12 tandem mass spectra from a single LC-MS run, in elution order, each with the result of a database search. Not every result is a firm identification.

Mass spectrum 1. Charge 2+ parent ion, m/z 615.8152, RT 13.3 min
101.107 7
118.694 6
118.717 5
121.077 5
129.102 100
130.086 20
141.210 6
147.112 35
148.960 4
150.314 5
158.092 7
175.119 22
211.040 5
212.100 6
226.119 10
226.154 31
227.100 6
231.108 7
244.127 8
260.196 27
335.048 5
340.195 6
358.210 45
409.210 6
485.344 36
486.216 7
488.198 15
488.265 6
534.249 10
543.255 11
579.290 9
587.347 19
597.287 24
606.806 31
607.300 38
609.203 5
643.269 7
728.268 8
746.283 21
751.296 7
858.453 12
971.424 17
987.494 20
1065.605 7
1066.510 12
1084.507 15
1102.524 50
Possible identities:
1. KDEDEEPKLK, 99%
Bonds covered: 7 of 9; Order not shown by the fragments: P7-K8
What each peak is: 147.11 y1 | 260.20 y2 | 485.34 y4 | 858.45 y7 | 987.49 y8 | 1102.52 y9 | 244.13 b2 | 488.20 b4 | 746.28 b6 | 971.42 b8 | 486.22 b8 2+ | 1084.51 b9 | 129.10 y1-H2O | 130.09 y1-NH3 | 543.26 y9-NH3 2+ | 226.12 b2-H2O | 227.10 b2-NH3 | 728.27 b6-H2O | 1066.51 b9-H2O | 534.25 b9-NH3 2+ | 101.11 a1 | 606.81 prec-H2O 2+ | 607.30 prec-NH3 2+ | 226.15 int. PK

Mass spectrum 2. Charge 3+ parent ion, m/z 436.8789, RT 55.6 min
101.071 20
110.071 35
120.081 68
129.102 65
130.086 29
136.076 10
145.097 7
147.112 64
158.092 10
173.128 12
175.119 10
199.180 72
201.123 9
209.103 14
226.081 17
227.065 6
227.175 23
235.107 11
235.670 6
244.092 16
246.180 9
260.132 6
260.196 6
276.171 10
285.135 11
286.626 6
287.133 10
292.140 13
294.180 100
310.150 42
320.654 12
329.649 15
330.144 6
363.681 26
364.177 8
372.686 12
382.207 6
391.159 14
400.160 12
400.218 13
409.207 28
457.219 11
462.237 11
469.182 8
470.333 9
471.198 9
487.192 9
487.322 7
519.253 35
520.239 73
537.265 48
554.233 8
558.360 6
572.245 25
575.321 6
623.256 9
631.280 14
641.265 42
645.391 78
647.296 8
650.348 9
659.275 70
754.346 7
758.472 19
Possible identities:
1. TAHFDSIQDFK, 99%
Bonds covered: 8 of 10; Order not shown by the fragments: T1-H3
What each peak is: 147.11 y1 | 294.18 y2 | 409.21 y3 | 537.27 y4 | 650.35 y5 | 310.15 b3 | 457.22 b4 | 572.25 b5 | 286.63 b5 2+ | 659.28 b6 | 330.14 b6 2+ | 129.10 y1-H2O | 130.09 y1-NH3 | 276.17 y2-H2O | 519.25 y4-H2O | 520.24 y4-NH3 | 260.13 y4-H2O 2+ | 292.14 b3-H2O | 554.23 b5-H2O | 641.27 b6-H2O | 754.35 b7-H2O | 145.10 a2 | 631.28 a6 | 173.13 int. SI-CO | 201.12 int. SI | 209.10 int. AH | 244.09 int. QD | 285.14 int. HF | 391.16 int. QDF | 400.16 int. HFD | 471.20 int. AHFD | 487.19 int. HFDS | 101.07 Q immonium | 110.07 H immonium | 120.08 F immonium
Likely interfering peptide: ILSAGALVK, 2+, precursor 436.28. Ions: 227.18 b2 | 246.18 y2 | 487.32 y5 | 558.36 y6 | 645.39 y7 | 758.47 y8

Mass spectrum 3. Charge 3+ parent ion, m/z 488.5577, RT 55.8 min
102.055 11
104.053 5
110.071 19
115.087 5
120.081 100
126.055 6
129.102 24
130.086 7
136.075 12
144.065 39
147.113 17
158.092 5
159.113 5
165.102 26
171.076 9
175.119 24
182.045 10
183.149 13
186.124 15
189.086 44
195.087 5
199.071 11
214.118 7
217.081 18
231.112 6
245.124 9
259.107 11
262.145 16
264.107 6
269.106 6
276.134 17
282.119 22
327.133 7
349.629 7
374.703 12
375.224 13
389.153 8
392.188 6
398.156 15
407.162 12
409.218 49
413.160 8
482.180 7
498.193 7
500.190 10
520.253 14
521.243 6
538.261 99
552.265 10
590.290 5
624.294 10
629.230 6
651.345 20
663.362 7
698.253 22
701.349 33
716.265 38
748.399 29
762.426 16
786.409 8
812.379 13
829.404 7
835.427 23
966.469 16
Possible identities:
1. DTSGHMSPIEFSR, 99%
Bonds covered: 9 of 12; Order not shown by the fragments: D1-T2, S3-G4, F11-S12
What each peak is: 175.12 y1 | 409.22 y3 | 538.26 y4 | 651.35 y5 | 748.40 y6 | 374.70 y6 2+ | 835.43 y7 | 966.47 y8 | 552.27 y9 2+ | 624.29 y11 2+ | 217.08 b2 | 498.19 b5 | 629.23 b6 | 716.27 b7 | 407.16 b8 2+ | 158.09 y1-NH3 | 245.12 y2-NH3 | 392.19 y3-NH3 | 520.25 y4-H2O | 199.07 b2-H2O | 698.25 b7-H2O | 349.63 b7-H2O 2+ | 398.16 b8-H2O 2+ | 189.09 a2 | 195.09 int. GH | 264.11 int. SGH-H2O | 269.11 int. HM | 282.12 int. SGH | 413.16 int. SGHM | 102.06 E immonium | 104.05 M immonium | 110.07 H immonium | 120.08 F immonium

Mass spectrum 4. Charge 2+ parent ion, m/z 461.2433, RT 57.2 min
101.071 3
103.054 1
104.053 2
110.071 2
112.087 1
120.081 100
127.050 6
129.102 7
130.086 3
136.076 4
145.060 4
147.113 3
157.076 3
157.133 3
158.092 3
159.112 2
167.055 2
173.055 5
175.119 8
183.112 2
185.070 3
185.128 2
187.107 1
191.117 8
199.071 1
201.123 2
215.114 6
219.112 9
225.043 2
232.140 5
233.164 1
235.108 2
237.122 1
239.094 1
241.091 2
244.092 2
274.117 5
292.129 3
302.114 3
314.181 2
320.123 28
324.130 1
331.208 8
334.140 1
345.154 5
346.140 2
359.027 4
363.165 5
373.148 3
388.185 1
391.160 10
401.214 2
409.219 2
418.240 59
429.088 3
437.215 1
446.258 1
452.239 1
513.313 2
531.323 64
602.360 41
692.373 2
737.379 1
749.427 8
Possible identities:
1. GDFAISVGR, 99%
Bonds covered: 7 of 8; Order not shown by the fragments: G1-D2
What each peak is: 175.12 y1 | 232.14 y2 | 331.21 y3 | 418.24 y4 | 531.32 y5 | 602.36 y6 | 749.43 y7 | 173.06 b2 | 320.12 b3 | 391.16 b4 | 158.09 y1-NH3 | 215.11 y2-NH3 | 314.18 y3-NH3 | 401.21 y4-NH3 | 513.31 y5-H2O | 302.11 b3-H2O | 373.15 b4-H2O | 145.06 a2 | 292.13 a3 | 363.17 a4 | 452.24 prec-H2O 2+ | 157.13 int. AI-CO | 159.11 int. SV-CO | 183.11 int. IS-H2O | 185.13 int. AI | 187.11 int. SV | 191.12 int. FA-CO | 201.12 int. IS | 219.11 int. FA | 334.14 int. DFA | 112.09 R-NH3 immonium | 120.08 F immonium

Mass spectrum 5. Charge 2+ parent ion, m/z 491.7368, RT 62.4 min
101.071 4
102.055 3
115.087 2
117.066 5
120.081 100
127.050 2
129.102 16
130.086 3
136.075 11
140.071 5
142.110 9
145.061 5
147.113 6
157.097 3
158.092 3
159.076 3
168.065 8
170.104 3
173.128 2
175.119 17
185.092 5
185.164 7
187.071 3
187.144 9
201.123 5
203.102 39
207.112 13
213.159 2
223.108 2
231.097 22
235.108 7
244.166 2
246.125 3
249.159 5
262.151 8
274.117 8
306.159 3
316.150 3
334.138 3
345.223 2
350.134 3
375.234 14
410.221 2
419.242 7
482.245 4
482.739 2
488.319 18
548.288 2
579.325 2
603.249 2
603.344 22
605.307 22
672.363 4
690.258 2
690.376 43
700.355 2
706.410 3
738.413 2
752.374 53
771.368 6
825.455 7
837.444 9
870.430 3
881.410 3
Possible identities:
1. TEFGELMR, 99%
Bonds covered: 7 of 7; Order not shown by the fragments: none
What each peak is: 175.12 y1 | 306.16 y2 | 419.24 y3 | 548.29 y4 | 605.31 y5 | 752.37 y6 | 881.41 y7 | 231.10 b2 | 158.09 y1-NH3 | 203.10 a2 | 159.08 int. GE-CO | 187.07 int. GE | 334.14 int. EFG | 102.06 E immonium | 120.08 F immonium
Likely interfering peptide: GSFSDIISR, 2+, precursor 491.25. Ions: 145.06 b2 | 262.15 y2 | 375.23 y3 | 488.32 y4 | 603.34 y5 | 690.38 y6 | 837.44 y7

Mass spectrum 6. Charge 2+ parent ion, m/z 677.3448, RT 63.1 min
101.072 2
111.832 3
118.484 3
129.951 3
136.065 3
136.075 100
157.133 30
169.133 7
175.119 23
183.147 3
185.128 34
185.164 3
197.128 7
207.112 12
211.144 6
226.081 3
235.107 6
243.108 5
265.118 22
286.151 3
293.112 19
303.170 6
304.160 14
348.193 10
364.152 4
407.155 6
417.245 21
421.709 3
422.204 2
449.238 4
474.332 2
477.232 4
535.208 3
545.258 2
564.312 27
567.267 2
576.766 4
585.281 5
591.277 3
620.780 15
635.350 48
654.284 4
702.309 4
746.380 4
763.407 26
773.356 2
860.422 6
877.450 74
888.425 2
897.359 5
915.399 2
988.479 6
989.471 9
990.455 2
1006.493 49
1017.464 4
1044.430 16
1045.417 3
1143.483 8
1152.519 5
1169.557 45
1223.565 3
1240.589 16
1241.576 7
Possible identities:
1. LAYENQAFIER, 99%
Bonds covered: 10 of 10; Order not shown by the fragments: none
What each peak is: 175.12 y1 | 304.16 y2 | 417.25 y3 | 564.31 y4 | 635.35 y5 | 763.41 y6 | 877.45 y7 | 1006.49 y8 | 1169.56 y9 | 585.28 y9 2+ | 1240.59 y10 | 185.13 b2 | 348.19 b3 | 477.23 b4 | 591.28 b5 | 286.15 y2-H2O | 746.38 y6-NH3 | 860.42 y7-NH3 | 988.48 y8-H2O | 989.47 y8-NH3 | 1152.52 y9-NH3 | 576.77 y9-NH3 2+ | 1223.57 y10-NH3 | 702.31 b6-NH3 | 157.13 a2 | 449.24 a4 | 207.11 int. AY-CO | 235.11 int. AY | 243.11 int. NQ | 265.12 int. YE-CO | 293.11 int. YE | 364.15 int. AYE | 407.16 int. YEN | 101.07 Q immonium | 136.08 Y immonium

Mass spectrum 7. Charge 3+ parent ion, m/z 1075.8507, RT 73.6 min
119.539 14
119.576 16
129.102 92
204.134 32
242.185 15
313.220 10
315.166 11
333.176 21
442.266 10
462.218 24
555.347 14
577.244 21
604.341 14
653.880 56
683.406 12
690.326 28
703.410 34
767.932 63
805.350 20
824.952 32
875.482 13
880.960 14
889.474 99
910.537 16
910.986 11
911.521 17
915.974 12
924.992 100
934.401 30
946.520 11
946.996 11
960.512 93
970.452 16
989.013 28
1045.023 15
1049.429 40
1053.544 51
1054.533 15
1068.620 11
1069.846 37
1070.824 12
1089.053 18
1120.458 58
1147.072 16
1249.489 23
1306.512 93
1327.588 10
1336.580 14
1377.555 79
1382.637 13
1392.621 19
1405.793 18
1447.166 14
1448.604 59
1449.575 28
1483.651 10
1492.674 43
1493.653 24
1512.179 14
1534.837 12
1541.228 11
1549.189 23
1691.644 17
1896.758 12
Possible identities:
1. KLAEIQARPEAVVENEAAGEADEDLDEEGK, 99%
Bonds covered: 24 of 29; Order not shown by the fragments: K1-L2, A7-R8, P9-A11, G29-K30
What each peak is: 204.13 y2 | 333.18 y3 | 462.22 y4 | 577.24 y5 | 690.33 y6 | 805.35 y7 | 934.40 y8 | 1049.43 y9 | 1120.46 y10 | 1249.49 y11 | 1306.51 y12 | 1377.56 y13 | 1448.60 y14 | 1392.62 y26 2+ | 1492.67 y28 2+ | 242.19 b2 | 313.22 b3 | 442.27 b4 | 555.35 b5 | 683.41 b6 | 910.54 b8 | 604.34 b11 2+ | 653.88 b12 2+ | 1405.79 b13 | 703.41 b13 2+ | 1534.84 b14 | 767.93 b14 2+ | 824.95 b15 2+ | 889.47 b16 2+ | 924.99 b17 2+ | 960.51 b18 2+ | 989.01 b19 2+ | 1053.54 b20 2+ | 1089.05 b21 2+ | 1447.17 b27 2+ | 129.10 y1-H2O | 315.17 y3-H2O | 1327.59 y25-NH3 2+ | 1483.65 y28-H2O 2+ | 880.96 b16-NH3 2+ | 915.97 b17-H2O 2+ | 1045.02 b20-NH3 2+ | 1069.85 prec-H2O 3+

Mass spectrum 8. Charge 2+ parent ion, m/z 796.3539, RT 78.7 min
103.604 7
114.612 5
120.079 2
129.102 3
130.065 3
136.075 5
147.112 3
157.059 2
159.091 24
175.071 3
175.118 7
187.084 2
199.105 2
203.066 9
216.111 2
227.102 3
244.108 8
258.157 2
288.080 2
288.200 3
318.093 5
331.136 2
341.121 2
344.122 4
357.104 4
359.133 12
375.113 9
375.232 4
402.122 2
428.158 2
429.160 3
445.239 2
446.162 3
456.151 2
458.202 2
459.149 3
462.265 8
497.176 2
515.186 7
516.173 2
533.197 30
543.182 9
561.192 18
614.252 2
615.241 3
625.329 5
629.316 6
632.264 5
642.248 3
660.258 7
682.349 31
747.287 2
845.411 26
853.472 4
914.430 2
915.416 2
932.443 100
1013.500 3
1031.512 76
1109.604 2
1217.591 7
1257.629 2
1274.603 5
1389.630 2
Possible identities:
1. SDDGWVSYGYSSLR, 99%
Bonds covered: 12 of 13; Order not shown by the fragments: S1-D2
What each peak is: 175.12 y1 | 288.20 y2 | 375.23 y3 | 462.27 y4 | 625.33 y5 | 682.35 y6 | 845.41 y7 | 932.44 y8 | 1031.51 y9 | 1217.59 y10 | 1274.60 y11 | 1389.63 y12 | 203.07 b2 | 318.09 b3 | 375.11 b4 | 561.19 b5 | 660.26 b6 | 747.29 b7 | 445.24 y4-NH3 | 914.43 y8-H2O | 915.42 y8-NH3 | 1013.50 y9-H2O | 357.10 b4-H2O | 543.18 b5-H2O | 642.25 b6-H2O | 175.07 a2 | 533.20 a5 | 632.26 a6 | 216.11 int. GW-CO | 244.11 int. GW | 288.08 int. DDG | 359.13 int. DGW | 458.20 int. DGWV | 136.08 Y immonium | 159.09 W immonium

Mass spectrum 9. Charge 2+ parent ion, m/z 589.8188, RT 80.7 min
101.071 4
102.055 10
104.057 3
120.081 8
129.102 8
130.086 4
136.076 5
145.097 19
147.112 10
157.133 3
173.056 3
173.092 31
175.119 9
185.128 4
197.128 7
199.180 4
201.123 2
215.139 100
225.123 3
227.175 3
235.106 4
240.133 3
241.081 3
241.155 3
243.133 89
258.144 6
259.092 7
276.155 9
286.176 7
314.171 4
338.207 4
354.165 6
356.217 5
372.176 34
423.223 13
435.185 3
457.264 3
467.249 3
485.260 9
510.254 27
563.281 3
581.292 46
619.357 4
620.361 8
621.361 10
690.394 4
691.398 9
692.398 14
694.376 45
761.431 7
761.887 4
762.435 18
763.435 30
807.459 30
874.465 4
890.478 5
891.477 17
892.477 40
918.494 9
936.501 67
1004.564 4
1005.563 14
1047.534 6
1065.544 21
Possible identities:
1. LEELLASFEK, 99%
Bonds covered: 9 of 9; Order not shown by the fragments: none
What each peak is: 147.11 y1 | 276.16 y2 | 423.22 y3 | 510.25 y4 | 581.29 y5 | 694.38 y6 | 807.46 y7 | 936.50 y8 | 1065.54 y9 | 243.13 b2 | 372.18 b3 | 485.26 b4 | 129.10 y1-H2O | 130.09 y1-NH3 | 258.14 y2-H2O | 563.28 y5-H2O | 918.49 y8-H2O | 1047.53 y9-H2O | 225.12 b2-H2O | 354.17 b3-H2O | 467.25 b4-H2O | 215.14 a2 | 457.26 a4 | 157.13 int. LA-CO | 185.13 int. LA | 199.18 int. LL-CO | 227.18 int. LL | 235.11 int. SF | 241.08 int. EE-H2O | 259.09 int. EE | 338.21 int. ELL-H2O | 356.22 int. ELL | 435.19 int. ASFE | 102.06 E immonium | 120.08 F immonium
Likely interfering peptide: TAIEAASMLLR, 2+, precursor 588.33. Ions: 173.09 b2 | 175.12 y1 | 286.18 b3 | 619.36 y5 | 690.39 y6 | 761.43 y7 | 890.48 y8

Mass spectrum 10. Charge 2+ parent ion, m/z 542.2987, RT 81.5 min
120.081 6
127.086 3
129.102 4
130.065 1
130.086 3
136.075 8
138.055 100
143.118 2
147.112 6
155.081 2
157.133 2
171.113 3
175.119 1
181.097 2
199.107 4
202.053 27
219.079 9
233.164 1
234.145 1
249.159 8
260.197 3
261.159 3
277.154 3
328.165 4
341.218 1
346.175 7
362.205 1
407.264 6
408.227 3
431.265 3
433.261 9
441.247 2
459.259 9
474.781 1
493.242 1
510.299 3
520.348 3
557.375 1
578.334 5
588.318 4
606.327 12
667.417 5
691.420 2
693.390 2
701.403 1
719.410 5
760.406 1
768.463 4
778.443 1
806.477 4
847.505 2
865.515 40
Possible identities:
1. AM[Oxidation]PTFLFIK, 50%
2. AM[Oxidation]PTFIFIK, 50%
What each peak is for the leading candidate: 147.11 y1 | 260.20 y2 | 407.26 y3 | 520.35 y4 | 667.42 y5 | 768.46 y6 | 865.52 y7 | 433.26 y7 2+ | 219.08 b2 | 129.10 y1-H2O | 130.09 y1-NH3 | 847.51 y7-H2O | 155.08 b2-CH4SO | 760.41 b7-CH4SO | 510.30 prec-CH4SO 2+ | 328.17 int. PTF-H2O | 346.18 int. PTF | 362.21 int. TFL | 408.23 int. FLF | 459.26 int. PTFL | 606.33 int. PTFLF | 719.41 int. PTFLFI | 120.08 F immonium

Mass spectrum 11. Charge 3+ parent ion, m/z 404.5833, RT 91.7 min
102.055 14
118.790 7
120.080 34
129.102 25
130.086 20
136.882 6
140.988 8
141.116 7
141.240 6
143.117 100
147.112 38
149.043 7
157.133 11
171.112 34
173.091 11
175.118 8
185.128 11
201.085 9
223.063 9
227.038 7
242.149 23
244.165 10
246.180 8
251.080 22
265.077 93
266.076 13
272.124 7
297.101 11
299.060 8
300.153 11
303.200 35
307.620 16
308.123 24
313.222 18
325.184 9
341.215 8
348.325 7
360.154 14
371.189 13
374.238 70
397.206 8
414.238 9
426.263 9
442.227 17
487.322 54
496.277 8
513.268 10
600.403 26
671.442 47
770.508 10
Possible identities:
1. GLEAAVALLAGVK, 99%
Bonds covered: 11 of 12; Order not shown by the fragments: G1-L2
What each peak is: 147.11 y1 | 246.18 y2 | 303.20 y3 | 374.24 y4 | 487.32 y5 | 244.17 y5 2+ | 600.40 y6 | 671.44 y7 | 770.51 y8 | 171.11 b2 | 300.15 b3 | 371.19 b4 | 442.23 b5 | 129.10 y1-H2O | 130.09 y1-NH3 | 143.12 a2 | 157.13 int. AL-CO | 173.09 int. EA-CO | 185.13 int. AL | 201.09 int. EA | 242.15 int. AAV | 272.12 int. EAA | 341.22 int. LAGV | 102.06 E immonium

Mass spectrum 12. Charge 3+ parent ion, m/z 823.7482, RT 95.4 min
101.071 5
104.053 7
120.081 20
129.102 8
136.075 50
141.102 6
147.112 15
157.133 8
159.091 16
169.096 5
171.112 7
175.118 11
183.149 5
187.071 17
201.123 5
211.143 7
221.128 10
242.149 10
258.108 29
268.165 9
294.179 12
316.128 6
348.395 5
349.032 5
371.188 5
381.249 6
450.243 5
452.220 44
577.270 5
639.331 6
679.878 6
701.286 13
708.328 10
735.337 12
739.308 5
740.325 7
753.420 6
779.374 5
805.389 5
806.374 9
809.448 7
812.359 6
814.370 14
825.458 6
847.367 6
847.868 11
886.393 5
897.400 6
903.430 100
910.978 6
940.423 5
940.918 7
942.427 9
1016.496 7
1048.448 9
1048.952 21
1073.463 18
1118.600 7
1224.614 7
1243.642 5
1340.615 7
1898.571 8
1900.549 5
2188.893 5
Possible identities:
1. ADWEQAIQMPLGIIPAGTGNGMAK, 90%
Bonds covered: 11 of 23; Order not shown by the fragments: A1-D2, W3-A6, P10-G12, G17-T18, G19-A23
What each peak is: 147.11 y1 | 577.27 y6 | 735.34 y8 | 806.37 y9 | 903.43 y10 | 452.22 y10 2+ | 187.07 b2 | 701.29 b6 | 814.37 b7 | 942.43 b8 | 1073.46 b9 | 1340.62 b12 | 129.10 y1-H2O | 201.12 y2-NH3 | 886.39 y10-NH3 | 141.10 int. PA-CO | 169.10 int. PA | 171.11 int. LG | 183.15 int. PL-CO | 211.14 int. PL | 242.15 int. IQ | 258.11 int. EQ | 268.17 int. PLG | 316.13 int. WE | 381.25 int. PLGI | 101.07 Q immonium | 104.05 M immonium | 159.09 W immonium

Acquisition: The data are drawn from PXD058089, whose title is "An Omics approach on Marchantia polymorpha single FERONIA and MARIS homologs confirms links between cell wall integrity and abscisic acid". The analysed material came from Marchantia polymorpha. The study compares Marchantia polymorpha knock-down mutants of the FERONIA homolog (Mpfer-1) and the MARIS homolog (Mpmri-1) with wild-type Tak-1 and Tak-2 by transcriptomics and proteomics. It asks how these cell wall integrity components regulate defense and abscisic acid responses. Proteolysis: trypsin. Acquisition details: instrument Q Exactive Plus, fragmentation HCD.